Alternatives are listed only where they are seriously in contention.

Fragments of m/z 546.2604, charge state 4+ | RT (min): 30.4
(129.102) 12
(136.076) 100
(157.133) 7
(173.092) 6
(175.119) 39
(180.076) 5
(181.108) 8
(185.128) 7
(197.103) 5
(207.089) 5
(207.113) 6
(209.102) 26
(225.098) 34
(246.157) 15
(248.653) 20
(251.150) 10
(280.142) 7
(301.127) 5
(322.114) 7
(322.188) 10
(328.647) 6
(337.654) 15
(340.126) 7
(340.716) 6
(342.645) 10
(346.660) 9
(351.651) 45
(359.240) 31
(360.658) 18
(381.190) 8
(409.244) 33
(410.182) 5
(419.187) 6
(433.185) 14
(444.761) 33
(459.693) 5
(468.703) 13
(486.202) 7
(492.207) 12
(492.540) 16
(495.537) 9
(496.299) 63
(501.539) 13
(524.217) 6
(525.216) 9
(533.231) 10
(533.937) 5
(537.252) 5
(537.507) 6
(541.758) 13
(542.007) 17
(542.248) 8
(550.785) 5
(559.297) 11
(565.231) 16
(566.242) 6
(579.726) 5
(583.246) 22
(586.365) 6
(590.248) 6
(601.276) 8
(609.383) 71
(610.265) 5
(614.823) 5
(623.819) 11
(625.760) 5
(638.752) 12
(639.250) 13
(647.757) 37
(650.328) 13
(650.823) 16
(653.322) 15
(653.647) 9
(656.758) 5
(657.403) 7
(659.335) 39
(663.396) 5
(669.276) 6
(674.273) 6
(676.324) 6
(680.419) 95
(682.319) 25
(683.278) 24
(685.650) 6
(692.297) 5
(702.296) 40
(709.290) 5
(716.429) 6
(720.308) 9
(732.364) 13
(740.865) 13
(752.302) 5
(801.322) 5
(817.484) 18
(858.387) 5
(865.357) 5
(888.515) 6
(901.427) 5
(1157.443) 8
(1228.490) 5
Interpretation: no reliable match
Precursor neutral mass: 2181.012 Da

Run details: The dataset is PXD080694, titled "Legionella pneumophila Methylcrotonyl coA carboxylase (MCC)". Species listed for the study: Legionella pneumophila subsp. pneumophila and Legionella pneumophila subsp. pneumophila str. Philadelphia 1. Experimental condition: strain: Philadelphia 1 (ATCC 33152); extract: StrepXT affinity purification, SDS-PAGE gel band. Protease: trypsin. Instrument used: Orbitrap Exploris 240.